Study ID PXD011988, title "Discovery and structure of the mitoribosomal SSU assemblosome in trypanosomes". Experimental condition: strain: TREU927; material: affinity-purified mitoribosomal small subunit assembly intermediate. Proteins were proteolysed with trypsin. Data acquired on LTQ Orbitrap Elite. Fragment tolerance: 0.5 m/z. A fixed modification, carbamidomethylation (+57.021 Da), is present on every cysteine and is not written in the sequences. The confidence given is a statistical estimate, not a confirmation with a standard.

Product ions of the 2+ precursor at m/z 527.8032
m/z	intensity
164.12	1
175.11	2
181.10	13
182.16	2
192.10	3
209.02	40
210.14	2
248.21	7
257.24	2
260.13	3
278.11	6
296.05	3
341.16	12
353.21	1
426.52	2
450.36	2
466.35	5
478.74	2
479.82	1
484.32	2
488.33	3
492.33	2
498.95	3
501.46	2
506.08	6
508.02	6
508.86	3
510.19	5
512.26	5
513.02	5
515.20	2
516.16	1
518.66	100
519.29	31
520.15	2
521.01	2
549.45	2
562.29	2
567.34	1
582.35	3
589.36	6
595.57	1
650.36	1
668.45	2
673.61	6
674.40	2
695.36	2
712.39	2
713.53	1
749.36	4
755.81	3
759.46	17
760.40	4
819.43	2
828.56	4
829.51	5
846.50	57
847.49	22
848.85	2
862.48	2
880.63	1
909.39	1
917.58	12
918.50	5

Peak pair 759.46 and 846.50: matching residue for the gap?
It works out to 87.04, which fits serine (S) (residue mass 87.03).

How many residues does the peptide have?
10 amino acid residues.

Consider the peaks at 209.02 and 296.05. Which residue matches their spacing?
A residue mass of 87.03, that of serine (S), matches the observed gap of 87.03.

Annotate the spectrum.
- y1 +R, 175.11
- y4 +TLV, 488.33
- y5 +T, 589.36
- y7 +GL, 759.46
- y8 +S, 846.50
- y9 +A, 917.58
- b2 +HA, 209.02
- b3 +S, 296.05
- b5 +GL, 466.35
- y8-H2O, 828.56
- y8-NH3, 829.51
- b2-NH3, 192.10
- b3-H2O, 278.11
- a2, 181.10
- parent-H2O²⁺, 518.66
- y7+i, 760.40
- y8+i, 847.49
- y9+i, 918.50

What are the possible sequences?
1) HASGLTTLVR [0.99]

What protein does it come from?
Uncharacterized protein (Tb11.01.2620, Q383J4), residues 350 to 359.

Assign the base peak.
Peak at m/z 518.66, assigned parent-H2O²⁺: the whole peptide after loss of water.

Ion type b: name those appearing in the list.
b2, b3 and b5.

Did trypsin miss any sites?
No.